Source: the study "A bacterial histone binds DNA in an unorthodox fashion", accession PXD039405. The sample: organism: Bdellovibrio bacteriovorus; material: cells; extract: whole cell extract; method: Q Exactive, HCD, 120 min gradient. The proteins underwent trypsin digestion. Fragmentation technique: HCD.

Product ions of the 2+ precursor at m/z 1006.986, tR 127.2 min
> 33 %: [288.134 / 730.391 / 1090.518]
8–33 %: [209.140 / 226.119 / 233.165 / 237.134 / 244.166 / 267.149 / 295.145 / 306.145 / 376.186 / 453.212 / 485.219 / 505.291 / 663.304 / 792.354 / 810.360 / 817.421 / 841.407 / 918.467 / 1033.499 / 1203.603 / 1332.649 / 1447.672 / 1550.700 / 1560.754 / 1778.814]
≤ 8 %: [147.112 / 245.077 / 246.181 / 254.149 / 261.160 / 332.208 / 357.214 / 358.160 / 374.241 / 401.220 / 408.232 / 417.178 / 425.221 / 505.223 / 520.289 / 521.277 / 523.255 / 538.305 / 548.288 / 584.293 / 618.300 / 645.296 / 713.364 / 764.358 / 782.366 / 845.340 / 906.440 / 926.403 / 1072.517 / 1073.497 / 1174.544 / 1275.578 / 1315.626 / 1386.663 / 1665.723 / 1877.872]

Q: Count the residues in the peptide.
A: A total of 18 residues.

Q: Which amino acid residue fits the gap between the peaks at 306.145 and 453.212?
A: The peaks are 147.067 apart, matching phenylalanine (F) with residue mass 147.068.

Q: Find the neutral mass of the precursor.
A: Mass (neutral) 2011.957 Da, computed as (m/z − 1.00728) × 2.

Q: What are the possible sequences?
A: GTFFLDEIGDTSPQMQVK 0.99

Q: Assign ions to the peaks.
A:
147.112,y1
246.181,y2
374.241,y3
730.391,y6
817.421,y7
918.467,y8
1033.499,y9
1090.518,y10
1203.603,y11
1332.649,y12
1447.672,y13
1560.754,y14
306.145,b3
453.212,b4
810.360,b7
357.214,y3-NH3
713.364,y6-NH3
1072.517,y10-H2O
1073.497,y10-NH3
1315.626,y12-NH3
288.134,b3-H2O
548.288,b5-H2O
792.354,b7-H2O
425.221,a4
782.366,a7
226.119,internal PQ
233.165,internal FL-CO
245.077,internal DE
261.160,internal FL
267.149,internal FF-CO
295.145,internal FF
358.160,internal LDE
376.186,internal FLD
485.219,internal PQMQ
523.255,internal FFLD

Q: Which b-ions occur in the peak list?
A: b3, b4 and b7.

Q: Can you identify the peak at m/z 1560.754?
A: m/z 1560.754 = y14; the last 14 residues (LDEIGDTSPQMQVK), charge 1+.